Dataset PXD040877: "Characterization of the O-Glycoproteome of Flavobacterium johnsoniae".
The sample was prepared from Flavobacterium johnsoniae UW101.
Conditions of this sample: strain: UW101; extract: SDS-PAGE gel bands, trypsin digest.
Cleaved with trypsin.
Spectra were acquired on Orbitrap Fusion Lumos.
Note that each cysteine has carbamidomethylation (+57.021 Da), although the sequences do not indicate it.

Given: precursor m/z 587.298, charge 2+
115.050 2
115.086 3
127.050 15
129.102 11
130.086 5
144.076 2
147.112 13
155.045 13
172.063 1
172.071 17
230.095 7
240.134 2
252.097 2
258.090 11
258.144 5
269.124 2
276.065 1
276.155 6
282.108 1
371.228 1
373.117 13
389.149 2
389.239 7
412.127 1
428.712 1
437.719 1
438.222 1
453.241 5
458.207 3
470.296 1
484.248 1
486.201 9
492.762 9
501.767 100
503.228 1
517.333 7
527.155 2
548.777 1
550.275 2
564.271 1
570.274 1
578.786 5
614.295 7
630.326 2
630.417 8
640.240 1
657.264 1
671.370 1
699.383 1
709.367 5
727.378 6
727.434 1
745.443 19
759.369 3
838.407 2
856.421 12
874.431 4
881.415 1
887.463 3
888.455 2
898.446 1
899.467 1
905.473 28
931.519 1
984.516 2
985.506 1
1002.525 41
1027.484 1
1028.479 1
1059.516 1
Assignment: GNPCDIKLEK (high, 99%)
Calculated monoisotopic mass: 1172.5860 Da
Protein match: Hypothetical lipoprotein (Fjoh_0174, A5FNL0)
Observed mass: 1172.581 Da
Order not fixed by the main ion series: G1-N2
Peak identities: 501.767 = y8 2+, 1002.525 = y8, 905.473 = y7, 745.443 = y6, 172.071 = b2, 155.045 = b2-NH3, 373.117 = PCD internal, 147.112 = y1, 129.102 = y1-H2O, 258.090 = PC internal, 486.201 = PCDI internal, 492.762 = y8-H2O 2+, 630.417 = y5, 517.333 = y4, 389.239 = y3, 230.095 = PC-CO internal, 614.295 = PCDIK internal, 727.378 = PCDIKL internal, 276.155 = y2, 258.144 = y2-H2O, 453.241 = y7 2+, 130.086 = y1-NH3, 578.786 = prec-NH3 2+, 887.463 = y7-H2O, 550.275 = y9-NH3 2+, 527.155 = b5-NH3, 144.076 = a2, 984.516 = y8-H2O, 389.149 = CDI internal, 888.455 = y7-NH3, 269.124 = b3, 252.097 = b3-NH3, 1028.479 = b9 13C, 1027.484 = b9, 985.506 = y8-NH3, 371.228 = y3-H2O, 657.264 = b6, 640.240 = b6-NH3, 881.415 = b8-NH3, 276.065 = CD internal, 898.446 = b8, 470.296 = DIKL internal, 412.127 = b4-NH3, 727.434 = y6-H2O